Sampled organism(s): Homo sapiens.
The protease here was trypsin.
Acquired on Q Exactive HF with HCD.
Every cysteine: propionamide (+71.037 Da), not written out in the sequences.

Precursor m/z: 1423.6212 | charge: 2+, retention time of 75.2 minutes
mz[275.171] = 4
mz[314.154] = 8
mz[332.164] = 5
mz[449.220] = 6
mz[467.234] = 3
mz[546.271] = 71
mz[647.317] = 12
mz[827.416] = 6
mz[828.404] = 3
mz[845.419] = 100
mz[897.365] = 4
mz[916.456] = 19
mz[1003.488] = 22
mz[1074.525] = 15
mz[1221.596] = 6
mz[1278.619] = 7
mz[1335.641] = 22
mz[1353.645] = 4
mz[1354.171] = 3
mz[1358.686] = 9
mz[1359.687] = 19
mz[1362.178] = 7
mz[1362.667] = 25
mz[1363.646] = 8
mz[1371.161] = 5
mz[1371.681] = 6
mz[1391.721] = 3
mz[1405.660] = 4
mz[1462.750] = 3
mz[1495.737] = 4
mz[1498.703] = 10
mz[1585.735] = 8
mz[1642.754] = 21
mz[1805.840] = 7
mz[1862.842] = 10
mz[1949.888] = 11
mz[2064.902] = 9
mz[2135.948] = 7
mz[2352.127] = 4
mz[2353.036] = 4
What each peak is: 275.171 y2 +QK | 449.220 y3 +C | 546.271 y4 +P | 647.317 y5 +T | 845.419 y7 +PT | 916.456 y8 +A | 1003.488 y9 +S | 1074.525 y10 +A | 1221.596 y11 +F | 1278.619 y12 +G | 1335.641 y13 +G | 1498.703 y14 +Y | 1585.735 y15 +S | 1642.754 y16 +G | 1862.842 y18 +GY | 1949.888 y19 +S | 2064.902 y20 +D | 2135.948 y21 +A | 332.164 b3 +MSL | 897.365 b8 | 827.416 y7-H2O | 314.154 b3-H2O
Putative peptide: MSLYSEADSGYGSYGGFASAPTTPCQK, 0.99
Modifications: only the fixed ones; Elemental formula: C123H180N30O44S2; Calculated mass: 2845.2211 Da; Precursor error: +2.4 ppm; Matched intensity: 76%; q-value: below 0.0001; Observed mass: 2845.228 Da; Stretches of unproven order: M1-L3, Y4-E6, G10-Y11, P21-T22, Q26-K27